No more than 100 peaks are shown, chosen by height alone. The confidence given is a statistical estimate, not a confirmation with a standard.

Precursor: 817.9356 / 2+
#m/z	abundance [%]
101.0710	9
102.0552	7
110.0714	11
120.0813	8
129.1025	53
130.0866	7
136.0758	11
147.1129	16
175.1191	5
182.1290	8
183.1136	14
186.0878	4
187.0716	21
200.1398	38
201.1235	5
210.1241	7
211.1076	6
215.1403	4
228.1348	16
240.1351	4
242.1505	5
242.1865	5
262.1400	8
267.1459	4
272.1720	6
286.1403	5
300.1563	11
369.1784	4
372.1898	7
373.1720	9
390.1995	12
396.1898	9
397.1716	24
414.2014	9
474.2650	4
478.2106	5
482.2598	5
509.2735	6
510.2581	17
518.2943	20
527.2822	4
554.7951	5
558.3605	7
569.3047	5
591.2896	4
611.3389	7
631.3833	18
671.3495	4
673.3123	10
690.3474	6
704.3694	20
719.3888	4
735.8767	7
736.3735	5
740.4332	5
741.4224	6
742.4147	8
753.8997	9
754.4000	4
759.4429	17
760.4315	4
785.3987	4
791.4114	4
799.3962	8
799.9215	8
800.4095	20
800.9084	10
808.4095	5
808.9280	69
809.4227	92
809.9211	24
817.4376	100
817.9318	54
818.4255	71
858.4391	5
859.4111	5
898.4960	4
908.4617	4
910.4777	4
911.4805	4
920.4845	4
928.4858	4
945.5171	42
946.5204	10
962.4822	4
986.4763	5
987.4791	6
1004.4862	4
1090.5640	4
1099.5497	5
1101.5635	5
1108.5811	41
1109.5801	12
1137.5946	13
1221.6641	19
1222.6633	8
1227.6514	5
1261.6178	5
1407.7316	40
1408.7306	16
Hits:
  QVGELYWQLKQDK - 99%
Modifications: none
Precursor mass error: +6.3 ppm
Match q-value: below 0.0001
Protein's organism: Methanococcus maripaludis
Precursor neutral mass: 1633.857 Da
Fragment assignments: 101.0710 is a1, 102.0552 is Imm-E, 129.1025 is y1-H2O, 130.0866 is y1-NH3, 136.0758 is Imm-Y, 147.1129 is y1, 187.0716 is internal-GE, 200.1398 is a2, 210.1241 is b2-H2O, 211.1076 is b2-NH3, 228.1348 is b2, 242.1505 is internal-QL, 242.1865 is internal-LK, 262.1400 is y2, 267.1459 is b3-H2O, 286.1403 is internal-VGE, 300.1563 is internal-GEL, 372.1898 is y3-H2O, 373.1720 is y3-NH3, 390.1995 is y3, 396.1898 is b4-H2O, 397.1716 is b4-NH3, 414.2014 is b4, 478.2106 is internal-YWQ, 509.2735 is b5-H2O, 510.2581 is b5-NH3, 518.2943 is y4, 527.2822 is b5, 554.7951 is y8(2+), 591.2896 is internal-LYWQ, 611.3389 is y9(2+), 631.3833 is y5, 690.3474 is b6, 704.3694 is y11(2+), 735.8767 is b12-H2O(2+), 736.3735 is b12-H2O(2+) M+1, 741.4224 is y6-H2O, 742.4147 is y6-NH3, 753.8997 is y12(2+), 754.4000 is y12(2+) M+1, 759.4429 is y6, 808.9280 is precursor-H2O(2+), 809.4227 is precursor-NH3(2+), 809.9211 is precursor-NH3(2+) M+1, 817.9318 is precursor(2+), 928.4858 is y7-NH3, 945.5171 is y7, 946.5204 is y7 M+1, 986.4763 is b8-H2O, 987.4791 is b8-H2O M+1, 1004.4862 is b8, 1090.5640 is y8-H2O, 1099.5497 is b9-H2O, 1108.5811 is y8, 1109.5801 is y8 M+1, 1221.6641 is y9, 1222.6633 is y9 M+1, 1227.6514 is b10-H2O, 1407.7316 is y11, 1408.7306 is y11 M+1

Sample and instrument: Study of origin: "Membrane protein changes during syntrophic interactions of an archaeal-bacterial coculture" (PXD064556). Species listed for the study: Nitratidesulfovibrio vulgaris str. Hildenborough and Methanococcus maripaludis S2. Experimental condition: treatment: monoculture; material: whole cells; medium: CCMA medium, anaerobic, 37 °C; time: stationary phase. The proteins underwent trypsin digestion. The mass spectrometer used was Orbitrap Exploris 480, with HCD as the fragmentation method.